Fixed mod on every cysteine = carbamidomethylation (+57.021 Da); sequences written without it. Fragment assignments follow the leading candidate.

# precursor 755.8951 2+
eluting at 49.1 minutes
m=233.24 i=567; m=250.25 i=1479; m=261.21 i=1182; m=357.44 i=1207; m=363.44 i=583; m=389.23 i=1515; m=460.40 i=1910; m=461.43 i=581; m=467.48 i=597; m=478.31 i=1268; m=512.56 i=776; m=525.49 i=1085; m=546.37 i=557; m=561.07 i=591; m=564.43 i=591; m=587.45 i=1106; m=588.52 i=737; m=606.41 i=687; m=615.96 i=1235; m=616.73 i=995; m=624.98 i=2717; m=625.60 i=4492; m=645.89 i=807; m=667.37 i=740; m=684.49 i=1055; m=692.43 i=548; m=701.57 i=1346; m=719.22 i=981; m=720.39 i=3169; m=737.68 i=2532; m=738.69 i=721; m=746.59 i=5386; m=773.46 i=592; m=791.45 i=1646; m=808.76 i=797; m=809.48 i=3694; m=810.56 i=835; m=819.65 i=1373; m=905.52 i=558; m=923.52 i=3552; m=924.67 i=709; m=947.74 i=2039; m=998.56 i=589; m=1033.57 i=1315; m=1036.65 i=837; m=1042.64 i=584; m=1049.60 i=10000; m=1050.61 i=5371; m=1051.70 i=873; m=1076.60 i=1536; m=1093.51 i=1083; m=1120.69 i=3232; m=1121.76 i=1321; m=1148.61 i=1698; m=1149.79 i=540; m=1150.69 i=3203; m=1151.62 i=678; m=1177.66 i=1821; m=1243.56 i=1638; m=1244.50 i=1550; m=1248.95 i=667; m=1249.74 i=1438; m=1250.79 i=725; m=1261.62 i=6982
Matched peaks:
  250.25 y2 +PK(+6)
  363.44 y3 +L
  478.31 y4 +D
  606.41 y5 +Q
  720.39 y6 +N
  819.65 y7 +V
  1076.60 y9 +EQ
  1177.66 y10 +T
  645.89 y11 2+ +L
  564.43 b5
  692.43 b6 +Q
  791.45 b7 +V
  905.52 b8 +N
  1033.57 b9 +Q
  1148.61 b10 +D
  1261.62 b11 +L
  233.24 y2-NH3
  460.40 y4-H2O
  546.37 b5-H2O
  773.46 b7-H2O
  1243.56 b11-H2O
  746.59 p-H2O 2+
  461.43 y4-H2O isotope
  1149.79 b10 isotope
  1244.50 b11-H2O isotope
Match: GYLTEQVNQDLPK(+6) - almost certain, 99%
Modifications: a heavy SILAC label on K13
Formula: C60[13C]6H105N17O23
Theoretical neutral mass: 1509.7771 Da
Mass error: -0.9 ppm
Explained intensity: 37%
Bond coverage: 10 of 12
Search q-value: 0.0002
Neutral mass: 1509.776 Da
Residues the ladder does not order: G1-Y2, P12-K13

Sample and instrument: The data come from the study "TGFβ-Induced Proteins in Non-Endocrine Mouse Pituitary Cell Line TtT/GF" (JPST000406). Sample species: Mus musculus. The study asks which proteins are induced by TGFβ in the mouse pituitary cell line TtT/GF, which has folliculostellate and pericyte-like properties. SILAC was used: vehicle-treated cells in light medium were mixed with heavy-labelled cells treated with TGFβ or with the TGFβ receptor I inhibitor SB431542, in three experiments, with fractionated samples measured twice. Sample conditions: strain: TtT/GF; material: cultured cells; silac mix: vehicle (light) and SB431542 TGFβ receptor I inhibitor (heavy); fraction: fraction 4. Digestion protease: trypsin. Source instrument: LTQ Orbitrap. Expect fragment mass errors of up to 0.5 m/z.